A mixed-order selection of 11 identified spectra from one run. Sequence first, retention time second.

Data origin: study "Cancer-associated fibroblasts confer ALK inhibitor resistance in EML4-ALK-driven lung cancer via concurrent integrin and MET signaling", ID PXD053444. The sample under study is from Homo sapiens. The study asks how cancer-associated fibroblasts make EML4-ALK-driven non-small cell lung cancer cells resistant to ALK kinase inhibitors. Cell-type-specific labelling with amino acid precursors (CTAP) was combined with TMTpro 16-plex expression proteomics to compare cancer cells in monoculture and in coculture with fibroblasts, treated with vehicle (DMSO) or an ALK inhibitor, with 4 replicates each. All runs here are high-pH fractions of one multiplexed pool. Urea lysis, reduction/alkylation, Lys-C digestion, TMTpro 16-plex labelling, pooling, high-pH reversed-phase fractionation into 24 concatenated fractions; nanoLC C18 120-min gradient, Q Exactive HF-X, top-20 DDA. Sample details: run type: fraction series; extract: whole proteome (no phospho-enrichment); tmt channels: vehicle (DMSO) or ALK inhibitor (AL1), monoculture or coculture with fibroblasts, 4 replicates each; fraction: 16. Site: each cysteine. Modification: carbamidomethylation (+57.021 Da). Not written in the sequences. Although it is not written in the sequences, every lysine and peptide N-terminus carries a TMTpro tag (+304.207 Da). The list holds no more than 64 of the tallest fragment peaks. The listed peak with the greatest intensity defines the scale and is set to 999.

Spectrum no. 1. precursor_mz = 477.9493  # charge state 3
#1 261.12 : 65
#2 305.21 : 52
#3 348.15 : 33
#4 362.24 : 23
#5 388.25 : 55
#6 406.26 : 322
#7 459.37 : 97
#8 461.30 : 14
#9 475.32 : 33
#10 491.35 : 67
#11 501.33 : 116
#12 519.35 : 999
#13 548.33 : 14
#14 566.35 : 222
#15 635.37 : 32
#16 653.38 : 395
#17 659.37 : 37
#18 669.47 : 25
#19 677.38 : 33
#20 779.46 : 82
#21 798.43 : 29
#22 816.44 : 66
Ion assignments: 566.35 (y2); 653.38 (y3); 816.44 (y4); 406.26 (b1); 519.35 (b2); 779.46 (b4); 548.33 (y2-H2O); 635.37 (y3-H2O); 798.43 (y4-H2O); 501.33 (b2-H2O); 491.35 (a2); 261.12 (PY internal); 348.15 (PYS internal); 305.21 (whole tag)
Peptide candidates:
* TIPYSDK - 0.99
RT: 44.9 min

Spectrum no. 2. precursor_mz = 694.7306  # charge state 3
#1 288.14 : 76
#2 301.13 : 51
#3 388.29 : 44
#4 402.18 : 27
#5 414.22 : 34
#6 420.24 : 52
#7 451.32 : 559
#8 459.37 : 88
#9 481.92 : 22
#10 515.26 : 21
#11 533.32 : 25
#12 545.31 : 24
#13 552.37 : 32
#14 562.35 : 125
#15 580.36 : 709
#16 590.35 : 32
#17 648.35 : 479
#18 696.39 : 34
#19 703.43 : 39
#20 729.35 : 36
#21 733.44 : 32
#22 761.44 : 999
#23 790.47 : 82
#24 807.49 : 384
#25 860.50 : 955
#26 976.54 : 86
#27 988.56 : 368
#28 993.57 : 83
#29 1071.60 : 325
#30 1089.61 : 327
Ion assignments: 451.32 (y1); 580.36 (y2); 807.49 (y4); 993.57 (y5); 420.24 (b1); 533.32 (b2); 648.35 (b3); 761.44 (b4); 860.50 (b5); 988.56 (b6); 1089.61 (b7); 562.35 (y2-H2O); 790.47 (y4-NH3); 976.54 (y5-NH3); 1071.60 (b7-H2O); 733.44 (a4); 288.14 (TW internal); 301.13 (WN internal); 402.18 (TWN internal)
Peptide candidates:
* DLDLVQTWNLEK - 0.99
RT: 72.2 min

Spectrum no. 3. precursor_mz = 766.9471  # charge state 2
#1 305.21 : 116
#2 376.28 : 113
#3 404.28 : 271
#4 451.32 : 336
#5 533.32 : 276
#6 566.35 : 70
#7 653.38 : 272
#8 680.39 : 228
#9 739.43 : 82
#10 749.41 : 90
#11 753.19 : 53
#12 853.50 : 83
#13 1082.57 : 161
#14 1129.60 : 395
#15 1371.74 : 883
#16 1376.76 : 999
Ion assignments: 451.32 (y1); 566.35 (y2); 653.38 (y3); 853.50 (y5); 1129.60 (y7); 404.28 (b1); 533.32 (b2); 680.39 (b3); 1082.57 (b7); 749.41 (b4-H2O); 376.28 (a1)
Peptide candidates:
* VEFSISDK - 0.99
RT: 56.0 min

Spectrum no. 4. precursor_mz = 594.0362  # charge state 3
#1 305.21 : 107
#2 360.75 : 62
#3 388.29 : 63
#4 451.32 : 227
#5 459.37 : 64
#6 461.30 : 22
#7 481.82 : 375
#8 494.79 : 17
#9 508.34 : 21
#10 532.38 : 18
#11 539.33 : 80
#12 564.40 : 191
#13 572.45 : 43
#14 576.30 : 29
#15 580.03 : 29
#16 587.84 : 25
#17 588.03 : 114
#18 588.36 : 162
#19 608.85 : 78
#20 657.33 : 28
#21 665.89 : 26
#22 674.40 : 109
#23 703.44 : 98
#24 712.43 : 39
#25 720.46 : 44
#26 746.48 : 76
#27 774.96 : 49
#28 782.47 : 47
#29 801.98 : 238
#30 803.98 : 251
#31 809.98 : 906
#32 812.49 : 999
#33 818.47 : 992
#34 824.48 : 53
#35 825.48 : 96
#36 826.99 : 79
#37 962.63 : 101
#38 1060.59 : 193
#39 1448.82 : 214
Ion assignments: 451.32 (y1); 564.40 (y2); 360.75 (y3²⁺); 962.63 (y5); 481.82 (y5²⁺); 539.33 (y6²⁺); 703.44 (b3); 818.47 (b4); 1060.59 (b6); 608.85 (b7²⁺); 588.03 (precursor-H2O³⁺); 588.36 (precursor-NH3³⁺); 305.21 (whole tag)
Peptide candidates:
* LREDLERLK - 0.98
RT: 47.1 min

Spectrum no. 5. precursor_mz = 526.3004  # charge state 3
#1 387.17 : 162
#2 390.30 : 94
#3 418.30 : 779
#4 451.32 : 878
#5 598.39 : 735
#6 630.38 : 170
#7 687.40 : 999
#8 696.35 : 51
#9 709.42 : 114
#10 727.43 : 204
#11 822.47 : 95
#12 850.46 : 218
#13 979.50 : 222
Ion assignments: 451.32 (y1); 598.39 (y2); 727.43 (y3); 418.30 (b1); 630.38 (b3); 687.40 (b4); 850.46 (b5); 979.50 (b6); 709.42 (y3-H2O); 390.30 (a1); 822.47 (a5)
Peptide candidates:
* LPDGYEFK - 0.99
RT: 58.6 min

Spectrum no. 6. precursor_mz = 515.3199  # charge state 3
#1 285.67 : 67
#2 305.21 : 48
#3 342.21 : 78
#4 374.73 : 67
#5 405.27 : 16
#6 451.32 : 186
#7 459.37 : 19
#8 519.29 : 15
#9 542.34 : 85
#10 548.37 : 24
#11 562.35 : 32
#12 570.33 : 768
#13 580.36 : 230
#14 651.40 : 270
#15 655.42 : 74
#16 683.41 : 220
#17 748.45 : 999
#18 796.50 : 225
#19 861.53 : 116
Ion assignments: 451.32 (y1); 580.36 (y2); 651.40 (y3); 748.45 (y4); 374.73 (y4²⁺); 861.53 (y5); 570.33 (b2); 285.67 (b2²⁺); 683.41 (b3); 342.21 (b3²⁺); 796.50 (b4); 562.35 (y2-H2O); 405.27 (a1); 542.34 (a2); 655.42 (a3); 305.21 (whole tag)
Peptide candidates:
* QHILPAEK - 0.99
RT: 37.9 min

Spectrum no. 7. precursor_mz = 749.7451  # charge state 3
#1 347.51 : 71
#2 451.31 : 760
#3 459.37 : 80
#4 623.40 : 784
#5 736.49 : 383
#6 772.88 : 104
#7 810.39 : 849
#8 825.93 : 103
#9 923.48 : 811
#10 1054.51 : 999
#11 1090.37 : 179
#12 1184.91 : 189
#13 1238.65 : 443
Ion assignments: 451.31 (y1); 623.40 (y3); 736.49 (y4); 810.39 (b4); 923.48 (b5); 1054.51 (b6); 1238.65 (b8)
Peptide candidates:
* DFQDLMLASGELTAK - 0.99
RT: 76.6 min

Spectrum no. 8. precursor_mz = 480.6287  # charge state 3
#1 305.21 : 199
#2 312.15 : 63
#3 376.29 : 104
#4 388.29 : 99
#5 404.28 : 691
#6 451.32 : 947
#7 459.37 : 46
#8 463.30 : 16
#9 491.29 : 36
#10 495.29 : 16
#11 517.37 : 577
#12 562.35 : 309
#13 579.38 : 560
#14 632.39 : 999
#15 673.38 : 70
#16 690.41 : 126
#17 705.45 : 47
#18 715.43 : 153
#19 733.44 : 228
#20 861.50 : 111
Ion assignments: 451.32 (y1); 579.38 (y2); 404.28 (b1); 517.37 (b2); 632.39 (b3); 733.44 (b4); 861.50 (b5); 562.35 (y2-NH3); 690.41 (y3-NH3); 715.43 (b4-H2O); 376.29 (a1); 705.45 (a4); 305.21 (whole tag)
Peptide candidates:
* VIDTQQK - 0.99
RT: 40.4 min

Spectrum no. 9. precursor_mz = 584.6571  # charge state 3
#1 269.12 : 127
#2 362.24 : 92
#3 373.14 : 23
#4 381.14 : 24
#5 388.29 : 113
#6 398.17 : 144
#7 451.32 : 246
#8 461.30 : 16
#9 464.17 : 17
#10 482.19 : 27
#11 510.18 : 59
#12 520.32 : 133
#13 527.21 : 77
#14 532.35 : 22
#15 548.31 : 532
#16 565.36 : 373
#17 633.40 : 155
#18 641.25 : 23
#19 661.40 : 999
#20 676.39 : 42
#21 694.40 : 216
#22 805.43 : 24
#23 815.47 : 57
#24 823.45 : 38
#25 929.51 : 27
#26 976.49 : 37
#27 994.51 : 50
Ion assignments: 451.32 (y1); 565.36 (y2); 694.40 (y3); 823.45 (y4); 994.51 (y6); 362.24 (b1); 548.31 (b2); 661.40 (b3); 815.47 (b5); 929.51 (b6); 676.39 (y3-H2O); 805.43 (y4-H2O); 520.32 (a2); 633.40 (a3); 269.12 (PGN internal); 373.14 (NEE internal); 398.17 (PGNE internal); 527.21 (PGNEE internal); 641.25 (PGNEEN internal)
Peptide candidates:
* GWIPGNEENK - 0.99
RT: 50.7 min

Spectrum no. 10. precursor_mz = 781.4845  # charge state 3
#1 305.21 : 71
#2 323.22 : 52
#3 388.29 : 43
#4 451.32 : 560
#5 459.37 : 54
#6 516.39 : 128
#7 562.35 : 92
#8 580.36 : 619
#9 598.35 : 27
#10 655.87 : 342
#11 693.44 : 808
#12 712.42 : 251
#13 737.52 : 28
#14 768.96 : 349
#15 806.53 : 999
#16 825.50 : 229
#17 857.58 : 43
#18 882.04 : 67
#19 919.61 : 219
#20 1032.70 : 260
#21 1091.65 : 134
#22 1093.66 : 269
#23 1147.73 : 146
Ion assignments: 451.32 (y1); 580.36 (y2); 693.44 (y3); 806.53 (y4); 919.61 (y5); 1032.70 (y6); 1147.73 (y7); 737.52 (b1); 655.87 (b6²⁺); 712.42 (b7²⁺); 768.96 (b8²⁺); 825.50 (b9²⁺); 882.04 (b10²⁺); 562.35 (y2-H2O); 305.21 (whole tag)
Peptide candidates:
* KLTEDDLILLEK - 0.99
RT: 64.6 min

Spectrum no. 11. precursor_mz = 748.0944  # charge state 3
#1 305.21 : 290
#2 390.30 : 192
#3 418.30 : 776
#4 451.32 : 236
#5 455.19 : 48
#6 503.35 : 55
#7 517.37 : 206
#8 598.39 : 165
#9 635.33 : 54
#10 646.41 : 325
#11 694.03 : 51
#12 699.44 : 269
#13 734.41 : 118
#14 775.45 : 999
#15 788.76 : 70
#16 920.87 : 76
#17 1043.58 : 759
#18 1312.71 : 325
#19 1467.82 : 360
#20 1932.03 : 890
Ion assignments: 451.32 (y1); 598.39 (y2); 699.44 (y3); 1467.82 (y10); 734.41 (y10²⁺); 418.30 (b1); 517.37 (b2); 646.41 (b3); 775.45 (b4); 390.30 (a1); 305.21 (whole tag)
Peptide candidates:
* IVEEPQSNRSVTFK - 0.99
RT: 46.6 min